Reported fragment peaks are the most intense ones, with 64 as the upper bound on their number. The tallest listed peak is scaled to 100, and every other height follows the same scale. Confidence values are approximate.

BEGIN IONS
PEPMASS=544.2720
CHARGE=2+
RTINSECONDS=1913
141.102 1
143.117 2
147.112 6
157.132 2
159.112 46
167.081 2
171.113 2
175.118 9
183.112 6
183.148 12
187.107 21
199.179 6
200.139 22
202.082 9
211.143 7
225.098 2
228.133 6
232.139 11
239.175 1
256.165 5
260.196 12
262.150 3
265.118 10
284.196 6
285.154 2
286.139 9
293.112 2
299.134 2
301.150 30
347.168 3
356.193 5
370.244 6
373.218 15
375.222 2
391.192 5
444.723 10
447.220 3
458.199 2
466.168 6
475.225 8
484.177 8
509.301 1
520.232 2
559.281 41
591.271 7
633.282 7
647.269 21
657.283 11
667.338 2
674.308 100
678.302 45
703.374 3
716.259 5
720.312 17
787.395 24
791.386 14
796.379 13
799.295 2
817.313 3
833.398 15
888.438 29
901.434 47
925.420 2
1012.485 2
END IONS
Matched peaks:
mz,ion
175.12,y1 +R
373.22,y3 +PT
559.28,y5 +GE
674.31,y6 +N(deam)
787.40,y7 +I
901.43,y8 +N
187.11,b2 +SV
301.15,b3 +N
356.19,y3-17
657.28,y6-17
159.11,a2
200.14,internal NI-28
228.13,internal NI
286.14,internal IN(deam)G
Possible identities: {"SVNIN(deam)GEPTR": "confident"}
Modified residues: deamidation on N5
Calculated monoisotopic mass: 1086.5306 Da
Precursor mass error: -1.0 ppm
Cleavages seen: 6 of 9
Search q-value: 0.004
Measured neutral mass: 1086.529 Da
Residues whose order the peaks leave open: S1-V2, G6-E7, P8-T9

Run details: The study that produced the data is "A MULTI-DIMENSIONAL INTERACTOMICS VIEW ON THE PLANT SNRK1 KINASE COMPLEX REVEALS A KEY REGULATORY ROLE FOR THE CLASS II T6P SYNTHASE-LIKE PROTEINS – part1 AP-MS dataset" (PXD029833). The sample material stems from Arabidopsis thaliana. Cleaved with trypsin.